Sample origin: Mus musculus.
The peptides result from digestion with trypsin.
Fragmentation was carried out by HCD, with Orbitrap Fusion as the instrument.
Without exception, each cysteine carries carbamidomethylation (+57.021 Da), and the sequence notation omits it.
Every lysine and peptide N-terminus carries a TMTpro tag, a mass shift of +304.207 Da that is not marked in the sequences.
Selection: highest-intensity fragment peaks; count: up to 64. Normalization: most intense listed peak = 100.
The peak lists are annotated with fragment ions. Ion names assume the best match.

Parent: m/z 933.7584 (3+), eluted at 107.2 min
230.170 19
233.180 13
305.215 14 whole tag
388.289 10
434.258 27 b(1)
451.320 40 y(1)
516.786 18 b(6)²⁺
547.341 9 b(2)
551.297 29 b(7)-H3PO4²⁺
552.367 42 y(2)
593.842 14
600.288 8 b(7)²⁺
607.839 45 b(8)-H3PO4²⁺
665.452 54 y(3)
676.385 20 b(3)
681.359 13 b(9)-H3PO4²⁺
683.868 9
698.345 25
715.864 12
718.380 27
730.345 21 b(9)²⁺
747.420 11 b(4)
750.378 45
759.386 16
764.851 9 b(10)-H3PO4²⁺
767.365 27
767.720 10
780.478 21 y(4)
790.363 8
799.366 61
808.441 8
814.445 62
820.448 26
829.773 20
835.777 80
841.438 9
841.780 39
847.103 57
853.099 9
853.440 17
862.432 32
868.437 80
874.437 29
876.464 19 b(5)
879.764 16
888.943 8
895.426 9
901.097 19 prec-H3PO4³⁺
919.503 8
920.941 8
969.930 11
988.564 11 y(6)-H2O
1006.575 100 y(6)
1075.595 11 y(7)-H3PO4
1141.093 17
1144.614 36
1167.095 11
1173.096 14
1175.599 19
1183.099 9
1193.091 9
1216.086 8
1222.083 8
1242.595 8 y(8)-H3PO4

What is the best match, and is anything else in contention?
ELEAERS(+79.97)LM(+15.99)S(+79.97)S(+79.97)PEDLTK, probability 99%

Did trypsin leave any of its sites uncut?
Yes, 1: after R6.

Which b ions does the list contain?
b1, b2, b3, b4, b5, b6, b7 and b9.

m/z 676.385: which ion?
The identity of the m/z 676.385 peak is b(3): the first 3 residues (ELE), charge 1+.

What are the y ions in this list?
y1, y2, y3, y4 and y6.